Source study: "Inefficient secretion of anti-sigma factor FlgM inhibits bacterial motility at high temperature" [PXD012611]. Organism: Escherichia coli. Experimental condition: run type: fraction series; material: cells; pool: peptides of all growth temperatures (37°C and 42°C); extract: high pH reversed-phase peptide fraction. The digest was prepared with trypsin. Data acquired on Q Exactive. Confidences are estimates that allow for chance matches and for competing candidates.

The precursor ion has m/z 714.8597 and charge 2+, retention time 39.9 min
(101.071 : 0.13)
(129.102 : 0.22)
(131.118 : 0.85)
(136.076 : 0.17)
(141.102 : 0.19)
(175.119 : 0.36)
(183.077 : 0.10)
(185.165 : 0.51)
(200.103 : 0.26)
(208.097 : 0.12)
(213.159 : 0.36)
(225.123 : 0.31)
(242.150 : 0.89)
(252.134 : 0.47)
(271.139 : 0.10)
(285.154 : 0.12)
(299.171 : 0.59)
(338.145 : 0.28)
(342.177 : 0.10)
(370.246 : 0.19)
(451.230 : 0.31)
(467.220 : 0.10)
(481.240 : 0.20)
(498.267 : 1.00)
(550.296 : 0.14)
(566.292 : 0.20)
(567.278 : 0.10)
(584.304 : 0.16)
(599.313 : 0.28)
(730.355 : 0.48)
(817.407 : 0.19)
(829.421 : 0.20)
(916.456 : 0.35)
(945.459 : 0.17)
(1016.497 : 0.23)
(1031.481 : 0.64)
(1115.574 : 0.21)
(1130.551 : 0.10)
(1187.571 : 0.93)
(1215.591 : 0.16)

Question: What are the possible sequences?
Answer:
1) LQGVDSVMTPPER (secure)

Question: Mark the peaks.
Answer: 498.27: y4; 1187.57: y11; 242.15: b2; 1031.48: y9; 299.17: b3; 730.36: y6; 175.12: y1; 916.46: y8; 225.12: b2-NH3; 599.31: y5; 481.24: y4-NH3; 829.42: y7; 101.07: imm. Q; 285.15: internal QGV; 1130.55: y10

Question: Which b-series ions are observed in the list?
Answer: b2 and b3.

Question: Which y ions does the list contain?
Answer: y1, y4, y5, y6, y7, y8, y9, y10 and y11.

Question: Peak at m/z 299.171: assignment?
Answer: m/z 299.171 = b3; the first 3 residues (LQG), charge 1+.

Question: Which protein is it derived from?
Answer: Probable acrylyl-CoA reductase AcuI (acuI, P26646), residues 262 to 274.